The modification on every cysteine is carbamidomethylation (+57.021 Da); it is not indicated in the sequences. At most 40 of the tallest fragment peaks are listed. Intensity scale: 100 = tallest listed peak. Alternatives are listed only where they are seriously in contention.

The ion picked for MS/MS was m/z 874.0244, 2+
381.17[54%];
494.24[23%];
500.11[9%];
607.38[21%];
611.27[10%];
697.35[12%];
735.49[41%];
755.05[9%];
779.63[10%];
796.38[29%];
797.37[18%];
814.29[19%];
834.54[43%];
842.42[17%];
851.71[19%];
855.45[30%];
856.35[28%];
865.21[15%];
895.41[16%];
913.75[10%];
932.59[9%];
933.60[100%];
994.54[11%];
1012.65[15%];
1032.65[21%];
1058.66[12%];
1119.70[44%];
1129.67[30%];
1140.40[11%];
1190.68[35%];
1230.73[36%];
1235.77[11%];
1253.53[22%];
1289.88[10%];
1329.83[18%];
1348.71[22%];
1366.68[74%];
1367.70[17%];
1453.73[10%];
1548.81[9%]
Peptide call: LNTEVASVVVQLLSIR[+6.0201] (secure, 99%)
Molecular formula: C71[13C]6H137N21O24
Mass error: -0.2 ppm
Explained intensity: 71%
Protein: Insulin receptor substrate 4 (IRS4, O14654)
Organism: Homo sapiens
Neutral mass: 1746.034 Da
Order not fixed by the main ion series: L1-E4, I15-R16
Fragment annotation: y3+ at 381.17; y4+ at 494.24; y5+ at 607.38; y6+ at 735.49; y7+ at 834.54; y8+ at 933.60; y9+ at 1032.65; y10+ at 1119.70; y11+ at 1190.68; y12+ at 1289.88; b8+ at 814.29; b10+ at 1012.65; b12+ at 1253.53; b13+ at 1366.68; b14+ at 1453.73; b6-NH3+ at 611.27; b7-H2O+ at 697.35; b8-H2O+ at 796.38; b9-H2O+ at 895.41; b10-H2O+ at 994.54; b13-H2O+ at 1348.71; b15-H2O+ at 1548.81; precursor-H2O++ at 865.21; b13+ 13C at 1367.70

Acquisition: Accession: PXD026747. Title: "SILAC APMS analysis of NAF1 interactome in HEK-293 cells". The sample was prepared from Homo sapiens. Affinity purification of GFP-tagged H/ACA RNP proteins (NAF1, NHP2, GAR1) from inducible HEK293 cells with SILAC labelling against control cells without the tagged protein. The aim is to map the interactome and the assembly intermediates of box H/ACA RNPs. The sample: strain: Flp-In T-REx 293; material: cells; time: 3 h induction. Cleavage enzyme: trypsin. Spectrometer: LTQ Orbitrap Elite. Fragment m/z values are accurate only to about 0.5.